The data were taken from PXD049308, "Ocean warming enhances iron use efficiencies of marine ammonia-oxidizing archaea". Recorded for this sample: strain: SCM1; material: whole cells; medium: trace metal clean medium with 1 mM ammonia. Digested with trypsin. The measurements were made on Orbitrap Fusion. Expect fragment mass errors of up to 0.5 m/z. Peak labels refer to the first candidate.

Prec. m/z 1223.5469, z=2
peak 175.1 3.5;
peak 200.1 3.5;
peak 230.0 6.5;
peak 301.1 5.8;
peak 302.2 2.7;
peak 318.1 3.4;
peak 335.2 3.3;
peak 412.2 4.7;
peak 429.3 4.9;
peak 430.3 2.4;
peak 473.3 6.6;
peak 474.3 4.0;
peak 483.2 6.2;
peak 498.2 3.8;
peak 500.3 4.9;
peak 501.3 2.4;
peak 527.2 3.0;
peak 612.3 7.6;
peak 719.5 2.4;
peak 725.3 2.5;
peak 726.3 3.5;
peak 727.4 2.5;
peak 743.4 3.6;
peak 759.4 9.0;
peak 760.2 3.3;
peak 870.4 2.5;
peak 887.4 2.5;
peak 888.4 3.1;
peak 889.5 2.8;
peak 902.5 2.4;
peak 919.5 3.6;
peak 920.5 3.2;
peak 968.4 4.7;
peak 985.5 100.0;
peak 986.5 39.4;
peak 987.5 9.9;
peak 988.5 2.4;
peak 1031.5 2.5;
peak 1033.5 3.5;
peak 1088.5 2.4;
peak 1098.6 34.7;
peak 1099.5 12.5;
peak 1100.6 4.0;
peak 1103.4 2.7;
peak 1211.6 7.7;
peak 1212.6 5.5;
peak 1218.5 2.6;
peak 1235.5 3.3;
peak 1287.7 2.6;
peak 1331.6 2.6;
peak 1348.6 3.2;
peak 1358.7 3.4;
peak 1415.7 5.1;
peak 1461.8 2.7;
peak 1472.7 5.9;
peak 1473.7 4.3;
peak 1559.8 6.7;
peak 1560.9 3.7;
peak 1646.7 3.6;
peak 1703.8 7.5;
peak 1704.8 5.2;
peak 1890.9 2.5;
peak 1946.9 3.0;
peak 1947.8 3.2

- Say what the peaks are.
  175.1 y1, 230.0 b2, 301.1 b3, 318.1 y2-NH3, 335.2 y2, 412.2 b4-NH3, 429.3 b4, 483.2 b5-NH3, 498.2 y3, 500.3 b5, 612.3 y4, 725.3 b8-H2O, 726.3 b8-NH3, 743.4 b8, 759.4 y5, 887.4 b10, 888.4 y6, 968.4 y7-NH3, 985.5 y7, 986.5 y7 13C, 1031.5 b12, 1088.5 b13, 1098.6 y8, 1099.5 y8 13C, 1211.6 y9, 1212.6 y9 13C, 1218.5 b14-NH3, 1235.5 b14, 1331.6 b15-NH3, 1348.6 b15, 1358.7 y10, 1415.7 y11, 1461.8 b16, 1472.7 y12, 1473.7 y12 13C, 1559.8 y13, 1560.9 y13 13C, 1646.7 y14, 1703.8 y15, 1704.8 y15 13C, 1946.9 y18, 1947.8 y18 13C

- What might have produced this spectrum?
  DNAQAGGEGSSGGFILPEFNYC[Carbamidomethyl]R [99%]

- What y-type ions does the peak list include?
  y1, y2, y3, y4, y5, y6, y7, y8, y9, y10, y11, y12, y13, y14, y15 and y18.